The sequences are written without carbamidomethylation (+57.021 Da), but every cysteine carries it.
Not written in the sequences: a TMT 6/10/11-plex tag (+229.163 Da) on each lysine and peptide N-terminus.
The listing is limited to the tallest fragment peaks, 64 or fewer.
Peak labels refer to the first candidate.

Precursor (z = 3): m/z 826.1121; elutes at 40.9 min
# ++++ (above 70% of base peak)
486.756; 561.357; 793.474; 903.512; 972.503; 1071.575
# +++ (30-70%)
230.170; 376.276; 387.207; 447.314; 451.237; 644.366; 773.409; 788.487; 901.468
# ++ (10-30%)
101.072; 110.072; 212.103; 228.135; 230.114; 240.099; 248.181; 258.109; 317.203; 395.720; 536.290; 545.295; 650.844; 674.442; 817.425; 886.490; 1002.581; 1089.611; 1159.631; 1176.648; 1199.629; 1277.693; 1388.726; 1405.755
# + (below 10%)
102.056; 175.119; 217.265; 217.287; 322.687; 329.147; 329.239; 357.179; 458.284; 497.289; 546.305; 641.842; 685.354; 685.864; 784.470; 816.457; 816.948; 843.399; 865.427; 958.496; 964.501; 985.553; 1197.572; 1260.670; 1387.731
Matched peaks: imm. Q (101.072); imm. E (102.056); int QT-H2O (212.103); int VQ (228.135); int QT (230.114); whole tag (230.170); int EQ-H2O (240.099); int EQ (258.109); b1 (317.203); int EQA (329.147); int VEQ (357.179); y1 (376.276); y2 (447.314); b3 (545.295); y3 (561.357); b4 (644.366); y4 (674.442); b5 (773.409); y5 (788.487); y6-NH3 (886.490); b6 (901.468); y6 (903.512); b7 (972.503); y7-NH3 (985.553); y7 (1002.581); b8 (1071.575); y8 (1089.611); y9 (1176.648); b9 (1199.629); y10-NH3 (1260.670); y10 (1277.693); y11-NH3 (1388.726); y11 (1405.755)
Potential peptides:
1) SPMVEQAVQTSSVDNLNAK (prob. 0.99)
Modifications: only the fixed ones; Molecular formula: C99[13C]8H180N26[15N]2O36S; Monoisotopic mass: 2475.3045 Da; Mass error: +4.0 ppm; Intensity explained: 65%; Bonds covered: 17 of 18; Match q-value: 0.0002; Protein match: LSM family member 14B (Lsm14b, A0A0G2JZY0); Observed mass: 2475.314 Da; Order not fixed by the main ion series: P2-M3

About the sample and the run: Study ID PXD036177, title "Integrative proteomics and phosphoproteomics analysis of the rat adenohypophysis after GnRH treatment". Species sampled: Rattus norvegicus. Sample conditions: material: adenohypophysis; multiplexed conditions: negative control and GnRH (gonadorelin) treated. Peptides were produced with trypsin as the protease. The instrument was Q Exactive HF, and the fragmentation method was HCD.